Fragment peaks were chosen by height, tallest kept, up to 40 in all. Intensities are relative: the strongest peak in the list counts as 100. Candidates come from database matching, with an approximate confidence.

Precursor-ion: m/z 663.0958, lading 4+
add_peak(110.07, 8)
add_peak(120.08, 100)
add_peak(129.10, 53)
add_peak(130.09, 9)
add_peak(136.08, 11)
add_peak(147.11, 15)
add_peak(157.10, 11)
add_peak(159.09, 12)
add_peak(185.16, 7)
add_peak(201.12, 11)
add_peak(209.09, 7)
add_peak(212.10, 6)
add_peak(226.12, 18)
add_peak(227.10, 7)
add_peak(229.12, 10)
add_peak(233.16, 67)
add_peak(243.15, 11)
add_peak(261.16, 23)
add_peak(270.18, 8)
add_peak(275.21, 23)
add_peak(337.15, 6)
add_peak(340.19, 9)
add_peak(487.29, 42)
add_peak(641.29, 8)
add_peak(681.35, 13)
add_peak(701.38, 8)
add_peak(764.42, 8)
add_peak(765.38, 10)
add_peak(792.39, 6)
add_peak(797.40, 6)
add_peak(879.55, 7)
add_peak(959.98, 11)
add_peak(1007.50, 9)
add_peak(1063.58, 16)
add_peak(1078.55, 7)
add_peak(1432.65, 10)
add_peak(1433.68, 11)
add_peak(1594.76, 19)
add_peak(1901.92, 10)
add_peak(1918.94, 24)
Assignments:
mz,ion
120.08,F immonium
233.16,a2
129.10,y1-H2O
487.29,y4
1918.94,y16
261.16,b2
275.21,y2
147.11,y1
159.09,W immonium
243.15,b2-H2O
136.08,Y immonium
201.12,internal SL
959.98,y16++
1901.92,y16-NH3
229.12,internal VE
765.38,y6
130.09,y1-NH3
1007.50,y8
340.19,internal PEL
641.29,internal PELWD
1078.55,y9
227.10,internal PE
209.09,internal PE-H2O
792.39,b20+++
Candidate sequences:
* FLVENKPELWDSLANKYDPDKK 90%
Mods: none
Elemental formula: C122H185N29O37
Monoisotopic mass: 2648.3486 Da
Precursor mass error: +2.1 ppm
Share of listed intensity explained: 76%
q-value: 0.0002

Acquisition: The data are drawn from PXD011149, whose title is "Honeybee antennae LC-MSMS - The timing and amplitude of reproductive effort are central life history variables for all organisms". This sample is of Apis mellifera origin. The digesting enzyme was trypsin. For these measurements the instrument was Q Exactive.